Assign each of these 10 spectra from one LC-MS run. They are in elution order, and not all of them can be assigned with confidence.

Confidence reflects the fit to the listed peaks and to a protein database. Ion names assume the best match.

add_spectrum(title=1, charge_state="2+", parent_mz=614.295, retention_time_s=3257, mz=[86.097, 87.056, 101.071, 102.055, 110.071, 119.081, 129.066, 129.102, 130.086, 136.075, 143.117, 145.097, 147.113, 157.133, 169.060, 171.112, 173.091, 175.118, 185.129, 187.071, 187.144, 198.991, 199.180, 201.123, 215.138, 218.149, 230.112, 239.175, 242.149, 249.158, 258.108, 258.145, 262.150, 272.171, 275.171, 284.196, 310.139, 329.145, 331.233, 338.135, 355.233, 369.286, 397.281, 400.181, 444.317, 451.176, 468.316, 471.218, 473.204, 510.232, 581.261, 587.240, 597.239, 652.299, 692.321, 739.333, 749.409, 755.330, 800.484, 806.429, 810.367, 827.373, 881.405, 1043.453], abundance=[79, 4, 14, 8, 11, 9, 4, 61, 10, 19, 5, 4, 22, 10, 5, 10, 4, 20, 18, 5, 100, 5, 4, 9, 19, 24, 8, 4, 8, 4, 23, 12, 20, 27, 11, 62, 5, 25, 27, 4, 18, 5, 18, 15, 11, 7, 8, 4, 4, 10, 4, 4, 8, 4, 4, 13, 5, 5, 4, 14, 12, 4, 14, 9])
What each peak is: no ion series assigned
Likeliest peptide: no confident match

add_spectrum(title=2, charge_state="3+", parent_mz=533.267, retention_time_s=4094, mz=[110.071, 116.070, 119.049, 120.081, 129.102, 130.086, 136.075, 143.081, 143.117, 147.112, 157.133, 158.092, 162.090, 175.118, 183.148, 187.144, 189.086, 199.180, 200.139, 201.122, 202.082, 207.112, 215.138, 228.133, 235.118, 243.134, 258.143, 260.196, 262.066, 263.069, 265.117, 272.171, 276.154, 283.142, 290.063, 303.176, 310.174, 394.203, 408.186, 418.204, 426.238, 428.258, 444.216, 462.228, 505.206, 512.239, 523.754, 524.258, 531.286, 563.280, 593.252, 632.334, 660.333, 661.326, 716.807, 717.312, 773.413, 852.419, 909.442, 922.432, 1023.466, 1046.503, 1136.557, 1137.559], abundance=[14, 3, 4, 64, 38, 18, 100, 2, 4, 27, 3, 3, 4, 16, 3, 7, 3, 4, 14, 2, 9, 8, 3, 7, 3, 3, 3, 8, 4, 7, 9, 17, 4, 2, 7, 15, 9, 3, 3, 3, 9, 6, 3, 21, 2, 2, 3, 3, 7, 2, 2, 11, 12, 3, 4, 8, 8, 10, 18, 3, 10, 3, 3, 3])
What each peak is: 120.081 [immonium F] | 129.102 [y1-18] | 147.112 [y1] | 462.228 [b4] | 130.086 [y1-17] | 1023.466 [y8] | 207.112 [a2] | 276.154 [y2] | 922.432 [y7] | 258.143 [y2-18] | 1137.559 [y9 iso1] | 1136.557 [y9] | 418.204 [y6^2+] | 444.216 [b4-18] | 593.252 [y4] | 512.239 [y8^2+]
Likeliest peptide: FSNIITSNKW[Oxidation]DEK
P(correct): 75%
Alternatives: something else (prob. 25%)

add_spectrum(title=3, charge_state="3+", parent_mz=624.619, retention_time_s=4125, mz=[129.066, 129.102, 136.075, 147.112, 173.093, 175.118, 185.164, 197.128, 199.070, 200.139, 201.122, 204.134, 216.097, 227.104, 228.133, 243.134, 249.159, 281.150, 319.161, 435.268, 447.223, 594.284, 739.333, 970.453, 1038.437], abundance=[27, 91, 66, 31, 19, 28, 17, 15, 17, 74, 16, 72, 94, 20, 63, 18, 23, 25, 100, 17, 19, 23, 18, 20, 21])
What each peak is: 319.161 [y3] | 216.097 [b2] | 129.102 [y1-18] | 204.134 [y2] | 147.112 [y1] | 594.284 [y5] | 1038.437 [y9] | 447.223 [y4] | 199.070 [b2-17]
Likeliest peptide: TNFDLKDENSNFQN[Deamidated]GK
P(correct): 90%

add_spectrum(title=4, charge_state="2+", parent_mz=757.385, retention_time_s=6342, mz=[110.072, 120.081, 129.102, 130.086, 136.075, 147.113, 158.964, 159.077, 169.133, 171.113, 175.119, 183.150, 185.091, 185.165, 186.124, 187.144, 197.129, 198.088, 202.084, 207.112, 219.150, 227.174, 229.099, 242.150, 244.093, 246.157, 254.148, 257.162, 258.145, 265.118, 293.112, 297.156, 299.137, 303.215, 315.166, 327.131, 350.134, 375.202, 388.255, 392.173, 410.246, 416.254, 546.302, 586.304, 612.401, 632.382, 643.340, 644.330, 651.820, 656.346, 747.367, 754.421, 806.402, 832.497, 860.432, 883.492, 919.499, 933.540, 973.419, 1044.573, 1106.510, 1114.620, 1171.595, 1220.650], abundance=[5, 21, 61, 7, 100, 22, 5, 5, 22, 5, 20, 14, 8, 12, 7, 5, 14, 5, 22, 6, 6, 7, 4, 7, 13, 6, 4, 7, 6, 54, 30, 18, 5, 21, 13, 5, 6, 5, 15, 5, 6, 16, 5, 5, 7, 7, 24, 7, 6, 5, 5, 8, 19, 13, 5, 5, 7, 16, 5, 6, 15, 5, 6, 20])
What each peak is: 136.075 [immonium Y] | 129.102 [y1-18] | 265.118 [a2] | 293.112 [b2] | 147.113 [y1] | 1220.650 [y11] | 933.540 [y8] | 388.255 [y3] | 832.497 [y7] | 632.382 [y5] | 130.086 [y1-17] | 257.162 [y2-18] | 258.145 [y2-17] | 350.134 [b3] | 1044.573 [y9-18]
Likeliest peptide: YEGTETSLMILQK picked at isotope +1
P(correct): 99%

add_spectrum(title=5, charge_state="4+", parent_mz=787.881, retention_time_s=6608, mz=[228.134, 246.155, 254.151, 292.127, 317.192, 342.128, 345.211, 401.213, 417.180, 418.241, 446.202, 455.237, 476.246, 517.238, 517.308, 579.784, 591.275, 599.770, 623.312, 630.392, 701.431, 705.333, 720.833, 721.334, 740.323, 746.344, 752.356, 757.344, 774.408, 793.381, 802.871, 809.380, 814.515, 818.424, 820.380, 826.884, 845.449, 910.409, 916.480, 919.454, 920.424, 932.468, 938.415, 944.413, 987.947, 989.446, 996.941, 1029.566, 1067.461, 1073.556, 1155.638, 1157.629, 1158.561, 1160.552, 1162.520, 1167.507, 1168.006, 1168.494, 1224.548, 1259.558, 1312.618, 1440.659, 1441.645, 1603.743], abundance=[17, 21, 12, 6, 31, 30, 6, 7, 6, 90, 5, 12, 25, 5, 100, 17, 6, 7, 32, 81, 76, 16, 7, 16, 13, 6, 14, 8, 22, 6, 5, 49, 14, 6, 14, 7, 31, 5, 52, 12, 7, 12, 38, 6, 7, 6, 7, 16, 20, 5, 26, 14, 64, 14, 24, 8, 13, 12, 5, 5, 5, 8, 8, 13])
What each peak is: 517.308 [y5] | 418.241 [y4] | 630.392 [y6] | 701.431 [y7] | 317.192 [y3] | 342.128 [int PDE] | 1155.638 [y11] | 246.155 [y2] | 721.334 [b13^2+ iso1] | 814.515 [y8] | 1160.552 [y22-18^2+] | 1168.006 [b21^2+ iso1] | 1167.507 [b21^2+] | 1440.659 [b13] | 720.833 [b13^2+] | 401.213 [y4-17] | 599.770 [b11^2+] | 996.941 [b18^2+] | 292.127 [int YQ] | 793.381 [b7-17] | 944.413 [b17-18^2+] | 1259.558 [b23^2+]
Likeliest peptide: KTHNESIGEDSIEYQSSSPDELALVTAAR picked at isotope +1
P(correct): 85%
Alternatives: something else (prob. 15%)

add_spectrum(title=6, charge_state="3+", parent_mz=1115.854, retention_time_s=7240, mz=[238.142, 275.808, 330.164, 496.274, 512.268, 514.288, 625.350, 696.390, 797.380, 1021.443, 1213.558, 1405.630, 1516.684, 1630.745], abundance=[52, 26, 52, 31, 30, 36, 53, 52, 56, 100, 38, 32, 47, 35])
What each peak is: 1021.443 [y19^2+] | 797.380 [y7] | 330.164 [b3] | 696.390 [b7-18] | 1213.558 [y11] | 514.288 [b5] | 1630.745 [y15] | 496.274 [b5-18]
Likeliest peptide: SLELASLISTN[Deamidated]GDPNAEDSNTTDTVHNNVEGK picked at isotope +2
P(correct): 55%
Alternatives: something else (prob. 45%)

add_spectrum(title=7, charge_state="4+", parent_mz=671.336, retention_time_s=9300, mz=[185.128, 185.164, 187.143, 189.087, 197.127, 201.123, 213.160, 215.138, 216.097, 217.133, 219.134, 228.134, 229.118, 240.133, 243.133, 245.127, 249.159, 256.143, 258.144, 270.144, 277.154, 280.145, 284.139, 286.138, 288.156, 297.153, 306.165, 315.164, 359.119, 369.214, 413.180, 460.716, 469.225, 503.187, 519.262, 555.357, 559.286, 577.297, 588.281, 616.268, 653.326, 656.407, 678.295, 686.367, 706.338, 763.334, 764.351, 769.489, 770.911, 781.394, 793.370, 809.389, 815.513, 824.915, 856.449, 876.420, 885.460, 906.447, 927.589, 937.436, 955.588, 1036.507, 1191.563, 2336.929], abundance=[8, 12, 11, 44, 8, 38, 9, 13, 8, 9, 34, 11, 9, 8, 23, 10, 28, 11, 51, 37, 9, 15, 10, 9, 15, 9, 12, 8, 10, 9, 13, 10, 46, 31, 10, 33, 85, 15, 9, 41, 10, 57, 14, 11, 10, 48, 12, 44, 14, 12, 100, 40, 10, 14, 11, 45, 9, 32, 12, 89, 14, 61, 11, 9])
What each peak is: 793.370 [y6] | 559.286 [y4-18] | 258.144 [y2-18] | 763.334 [b6] | 876.420 [b7] | 616.268 [b5] | 906.447 [y7] | 503.187 [b4] | 577.297 [y4] | 280.145 [y4-18^2+] | 824.915 [b14^2+] | 781.394 [b13^2+] | 1191.563 [b10] | 706.338 [y5]
Likeliest peptide: YSDHIFLSLDKLESQISEW[Oxidation]VEK
P(correct): 75%
Alternatives: something else (prob. 25%)

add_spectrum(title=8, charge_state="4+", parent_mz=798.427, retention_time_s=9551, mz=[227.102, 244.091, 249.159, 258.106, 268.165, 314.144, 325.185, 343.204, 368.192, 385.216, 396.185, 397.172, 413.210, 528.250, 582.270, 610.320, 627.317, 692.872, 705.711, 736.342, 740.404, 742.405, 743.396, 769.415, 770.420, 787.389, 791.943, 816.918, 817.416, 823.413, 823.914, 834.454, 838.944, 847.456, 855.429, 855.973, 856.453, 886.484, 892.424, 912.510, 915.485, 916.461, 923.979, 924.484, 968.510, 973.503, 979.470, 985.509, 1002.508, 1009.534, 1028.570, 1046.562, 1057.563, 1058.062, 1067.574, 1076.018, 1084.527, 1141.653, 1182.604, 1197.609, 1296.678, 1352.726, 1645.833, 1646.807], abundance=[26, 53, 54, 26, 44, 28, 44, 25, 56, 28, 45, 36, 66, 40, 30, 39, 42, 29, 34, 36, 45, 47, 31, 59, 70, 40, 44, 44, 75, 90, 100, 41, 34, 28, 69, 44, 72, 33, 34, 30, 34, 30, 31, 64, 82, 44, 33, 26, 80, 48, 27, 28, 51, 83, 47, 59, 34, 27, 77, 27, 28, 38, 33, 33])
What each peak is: 968.510 [y8] | 1182.604 [y10] | 855.429 [y7] | 1067.574 [y9] | 740.404 [y6] | 627.317 [y5] | 528.250 [y4] | 1352.726 [y12] | 838.944 [y15^2+]
Likeliest peptide: ATNELSVFNTHLSVPVQGIDVIDIVSHER picked at isotope +1
P(correct): 80%
Alternatives: ATN[Deamidated]ELSVFNTHLSVPVQGIDVIDIVSHER (prob. 5%); something else (prob. 15%)
Either deamidation, or the instrument picked a heavier isotope.

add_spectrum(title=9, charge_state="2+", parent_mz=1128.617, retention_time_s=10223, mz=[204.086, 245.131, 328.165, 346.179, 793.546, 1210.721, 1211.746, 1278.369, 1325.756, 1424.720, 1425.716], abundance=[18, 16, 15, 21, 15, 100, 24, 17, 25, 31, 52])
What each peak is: 1210.721 [y11] | 1325.756 [y12] | 346.179 [b3] | 245.131 [b2] | 328.165 [b3-18]
Likeliest peptide: MLTLENDIDPTADLLQLLVK picked at isotope +1
P(correct): 60%
Alternatives: something else (prob. 40%)

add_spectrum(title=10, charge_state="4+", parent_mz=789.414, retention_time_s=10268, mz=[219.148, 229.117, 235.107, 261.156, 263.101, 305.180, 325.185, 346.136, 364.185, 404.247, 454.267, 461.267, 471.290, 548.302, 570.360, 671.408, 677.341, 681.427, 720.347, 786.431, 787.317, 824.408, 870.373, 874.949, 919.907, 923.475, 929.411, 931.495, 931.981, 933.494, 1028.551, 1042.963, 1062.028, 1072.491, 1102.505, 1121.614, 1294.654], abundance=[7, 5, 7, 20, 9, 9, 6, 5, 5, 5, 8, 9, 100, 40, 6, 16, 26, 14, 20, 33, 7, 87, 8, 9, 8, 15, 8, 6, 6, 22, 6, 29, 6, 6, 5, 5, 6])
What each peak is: 471.290 [y4] | 786.431 [y7] | 933.494 [y8] | 261.156 [y2] | 720.347 [b6] | 671.408 [y6] | 263.101 [int FD] | 454.267 [y4-17] | 235.107 [int FD-28] | 1062.028 [b18^2+] | 570.360 [y5] | 325.185 [int PLN] | 1294.654 [y11]
Likeliest peptide: YTKPTEPN[Deamidated]GIKLEQFIFDVFDTVPLNK
P(correct): 85%
Alternatives: YTKPTEPNGIKLEQ[Deamidated]FIFDVFDTVPLNK (prob. 5%)

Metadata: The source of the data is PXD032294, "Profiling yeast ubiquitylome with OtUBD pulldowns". Organism(s): Saccharomyces cerevisiae. Proteolytic enzyme: trypsin. MS/MS acquired on Q Exactive.